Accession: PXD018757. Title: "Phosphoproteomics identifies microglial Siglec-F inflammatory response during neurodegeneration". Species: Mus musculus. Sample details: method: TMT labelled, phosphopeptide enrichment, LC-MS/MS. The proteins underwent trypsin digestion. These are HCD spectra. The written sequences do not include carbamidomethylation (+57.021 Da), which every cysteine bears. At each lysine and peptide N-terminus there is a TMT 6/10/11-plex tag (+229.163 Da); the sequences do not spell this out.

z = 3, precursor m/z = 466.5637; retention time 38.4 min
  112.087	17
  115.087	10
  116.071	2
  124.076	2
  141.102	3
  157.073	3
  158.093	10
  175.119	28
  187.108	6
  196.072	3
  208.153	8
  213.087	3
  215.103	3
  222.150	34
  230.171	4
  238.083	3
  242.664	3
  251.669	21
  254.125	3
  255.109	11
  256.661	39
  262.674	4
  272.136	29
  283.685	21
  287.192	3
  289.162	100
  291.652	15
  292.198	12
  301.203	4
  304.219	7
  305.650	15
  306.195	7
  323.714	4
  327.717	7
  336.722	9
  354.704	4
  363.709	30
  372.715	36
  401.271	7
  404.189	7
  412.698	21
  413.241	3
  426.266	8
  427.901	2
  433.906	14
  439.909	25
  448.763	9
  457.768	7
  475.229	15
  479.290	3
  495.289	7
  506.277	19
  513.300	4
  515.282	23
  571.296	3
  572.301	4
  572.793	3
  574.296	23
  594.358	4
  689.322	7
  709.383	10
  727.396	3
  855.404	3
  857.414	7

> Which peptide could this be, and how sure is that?
GRS[+79.9663]VDVADNR [99%]

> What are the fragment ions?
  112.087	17 imm R-NH3
  115.087	10 n/a
  116.071	2 n/a
  124.076	2 n/a
  141.102	3 n/a
  157.073	3 n/a
  158.093	10 y_1-NH3
  175.119	28 y_1
  187.108	6 internal-VD-CO
  196.072	3 n/a
  208.153	8 n/a
  213.087	3 n/a
  215.103	3 internal-VD
  222.150	34 b_2 2+
  230.171	4 tag ion
  238.083	3 n/a
  242.664	3 n/a
  251.669	21 n/a
  254.125	3 n/a
  255.109	11 n/a
  256.661	39 b_3-H3PO4 2+
  262.674	4 n/a
  272.136	29 y_2-NH3
  283.685	21 n/a
  287.192	3 b_1
  289.162	100 y_2
  291.652	15 n/a
  292.198	12 n/a
  301.203	4 n/a
  304.219	7 n/a
  305.650	15 b_3 2+
  306.195	7 b_4-H3PO4 2+
  323.714	4 n/a
  327.717	7 n/a
  336.722	9 n/a
  354.704	4 n/a
  363.709	30 b_5-H3PO4 2+
  372.715	36 n/a
  401.271	7 n/a
  404.189	7 y_3
  412.698	21 b_5 2+
  413.241	3 b_6-H3PO4 2+
  426.266	8 b_2-NH3
  427.901	2 n/a
  433.906	14 precursor-H3PO4 3+
  439.909	25 n/a
  448.763	9 b_7-H3PO4 2+
  457.768	7 n/a
  475.229	15 y_4
  479.290	3 n/a
  495.289	7 n/a
  506.277	19 b_8-H3PO4 2+
  513.300	4 n/a
  515.282	23 n/a
  571.296	3 n/a
  572.301	4 n/a
  572.793	3 n/a
  574.296	23 y_5
  594.358	4 n/a
  689.322	7 y_6
  709.383	10 n/a
  727.396	3 n/a
  855.404	3 n/a
  857.414	7 y_8-H3PO4

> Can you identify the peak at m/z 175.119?
The peak at m/z 175.119 belongs to y_1, i.e. the last residue (R), charge 1+.

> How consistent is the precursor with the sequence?
We calculate m/z 466.5627, so the error is +2.1 ppm.

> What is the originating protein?
Ankyrin repeat and SOCS box protein 3 (Asb3, Q9WV72), residues 33 to 42.